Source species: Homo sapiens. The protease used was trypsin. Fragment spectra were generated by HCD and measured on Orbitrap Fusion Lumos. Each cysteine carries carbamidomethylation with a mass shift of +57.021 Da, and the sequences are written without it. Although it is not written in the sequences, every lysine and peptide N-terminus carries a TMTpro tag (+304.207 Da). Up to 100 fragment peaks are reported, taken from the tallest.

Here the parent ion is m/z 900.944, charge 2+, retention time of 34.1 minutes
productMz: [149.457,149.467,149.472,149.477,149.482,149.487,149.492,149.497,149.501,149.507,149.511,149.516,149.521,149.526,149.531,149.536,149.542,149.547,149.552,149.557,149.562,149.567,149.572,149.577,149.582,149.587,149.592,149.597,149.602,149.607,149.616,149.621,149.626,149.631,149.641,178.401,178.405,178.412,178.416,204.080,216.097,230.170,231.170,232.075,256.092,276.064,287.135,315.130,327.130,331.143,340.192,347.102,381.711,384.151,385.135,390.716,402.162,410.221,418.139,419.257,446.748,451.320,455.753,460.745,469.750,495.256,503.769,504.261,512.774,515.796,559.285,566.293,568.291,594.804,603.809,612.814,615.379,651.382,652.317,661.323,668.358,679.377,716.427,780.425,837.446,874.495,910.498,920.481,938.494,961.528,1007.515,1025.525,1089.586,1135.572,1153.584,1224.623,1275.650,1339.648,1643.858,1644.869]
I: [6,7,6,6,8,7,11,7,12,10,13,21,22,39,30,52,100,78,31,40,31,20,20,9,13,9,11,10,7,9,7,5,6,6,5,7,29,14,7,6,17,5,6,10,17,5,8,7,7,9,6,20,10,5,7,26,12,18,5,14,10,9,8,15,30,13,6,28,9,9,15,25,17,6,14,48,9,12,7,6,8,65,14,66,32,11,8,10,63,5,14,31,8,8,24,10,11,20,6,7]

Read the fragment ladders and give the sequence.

Precursor neutral mass is 1799.873 Da (m/z 900.944, charge state 2+).

Here is the b series, read from the N-terminus and starting from a proton (1.007):
b1 419.257: +418.250 = N with the terminal +304.21
b2 566.293: +147.036 = M(+15.99)
b3 679.377: +113.084 = L/I
b4 780.425: +101.048 = T
b5 837.446: +57.021 = G
b6 938.494: +101.048 = T
b7 1025.525: +87.031 = S
b8 1153.584: +128.059 = Q
b9 1224.623: +71.039 = A
b10 1339.648: +115.025 = D
Gap between the last b ion and the whole peptide (MH+, less water): 443.22 = an unread stretch

The steps fix NM(+15.99)LTGTSQAD{443.22}, where a mass stands for residues that they leave open. Read L as L or I.

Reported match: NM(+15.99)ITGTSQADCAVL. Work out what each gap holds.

443.22 = C(+57.02)AVL (calculated 443.220)
The peptide's calculated mass is 1799.872 Da.

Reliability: confident, 99%
Fragment ions: y2 (231.17) | b1 (419.26) | b2 (566.29) | b3 (679.38) | b4 (780.43) | b5 (837.45) | b6 (938.49) | b7 (1025.53) | b8 (1153.58) | b9 (1224.62) | b10 (1339.65) | b3-64 (615.38) | b4-64 (716.43) | b6-64 (874.50) | b6-18 (920.48) | b7-64 (961.53) | b7-18 (1007.52) | b8-64 (1089.59) | b8-18 (1135.57) | b10-64 (1275.65) | a3 (651.38) | a6 (910.50) | internal SQA (287.14) | internal QAD (315.13) | internal CAV (331.14) | internal ADC (347.10) | internal SQAD (402.16) | internal ADCA (418.14)